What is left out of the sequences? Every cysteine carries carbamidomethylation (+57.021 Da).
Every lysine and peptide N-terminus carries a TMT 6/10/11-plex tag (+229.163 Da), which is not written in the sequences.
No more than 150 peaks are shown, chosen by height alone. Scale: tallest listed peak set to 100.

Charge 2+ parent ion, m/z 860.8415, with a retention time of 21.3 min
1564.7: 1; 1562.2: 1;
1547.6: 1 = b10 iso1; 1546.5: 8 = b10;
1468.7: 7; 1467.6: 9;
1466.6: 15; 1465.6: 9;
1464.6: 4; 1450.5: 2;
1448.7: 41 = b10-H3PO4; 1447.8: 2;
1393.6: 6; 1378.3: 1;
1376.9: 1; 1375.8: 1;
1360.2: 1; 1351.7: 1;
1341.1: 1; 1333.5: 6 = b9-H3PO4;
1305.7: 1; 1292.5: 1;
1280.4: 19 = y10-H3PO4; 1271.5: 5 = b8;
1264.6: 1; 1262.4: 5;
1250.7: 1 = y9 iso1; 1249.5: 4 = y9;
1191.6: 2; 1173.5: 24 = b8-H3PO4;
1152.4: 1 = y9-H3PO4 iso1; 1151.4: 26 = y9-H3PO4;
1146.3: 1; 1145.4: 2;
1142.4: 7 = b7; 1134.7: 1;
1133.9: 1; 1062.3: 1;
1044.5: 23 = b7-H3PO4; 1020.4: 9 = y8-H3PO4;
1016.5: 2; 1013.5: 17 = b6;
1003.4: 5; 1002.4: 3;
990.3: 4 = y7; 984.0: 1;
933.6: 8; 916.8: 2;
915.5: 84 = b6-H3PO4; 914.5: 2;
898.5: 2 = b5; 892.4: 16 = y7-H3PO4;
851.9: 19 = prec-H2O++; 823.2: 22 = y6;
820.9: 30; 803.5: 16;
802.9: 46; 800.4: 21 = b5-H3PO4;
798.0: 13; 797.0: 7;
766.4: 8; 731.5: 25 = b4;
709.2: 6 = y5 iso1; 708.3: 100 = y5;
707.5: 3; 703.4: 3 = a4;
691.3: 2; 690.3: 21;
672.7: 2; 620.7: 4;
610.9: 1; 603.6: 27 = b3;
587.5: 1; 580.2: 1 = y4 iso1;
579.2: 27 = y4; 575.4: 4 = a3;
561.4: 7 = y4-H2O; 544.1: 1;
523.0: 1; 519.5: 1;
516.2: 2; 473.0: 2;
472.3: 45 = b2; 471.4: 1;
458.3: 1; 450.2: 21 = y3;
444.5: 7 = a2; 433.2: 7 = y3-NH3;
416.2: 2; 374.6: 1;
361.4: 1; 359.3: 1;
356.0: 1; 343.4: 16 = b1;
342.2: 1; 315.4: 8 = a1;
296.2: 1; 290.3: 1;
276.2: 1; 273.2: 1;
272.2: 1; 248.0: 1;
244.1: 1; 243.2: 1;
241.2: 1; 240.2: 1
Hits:
1. LEMQS(ph)DEECDR (99%)
Modified residues: phosphorylation on S5; Formula: C61[13C]4H107N17[15N]O30PS2; Mass error: +0.0 ppm; Matched intensity: 71%; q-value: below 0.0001; Source protein: Zinc finger protein Helios (IKZF2, Q9UKS7); Protein positions: 52-62

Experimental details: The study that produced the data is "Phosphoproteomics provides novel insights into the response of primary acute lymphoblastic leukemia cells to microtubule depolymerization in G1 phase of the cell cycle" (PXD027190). Origin (species): Homo sapiens. Sample details: strain: ALL-5 primary acute lymphoblastic leukemia cells; material: cells (G1 phase, elutriated); health: acute lymphoblastic leukemia; medium: Iscove's Modified Dulbecco's Medium with supplements; extract: phosphopeptide enriched (TiO2 and Fe-NTA). The sample was digested using trypsin. Spectra from Orbitrap Fusion Lumos. Fragments were measured at unit resolution, so match them within 0.5 m/z.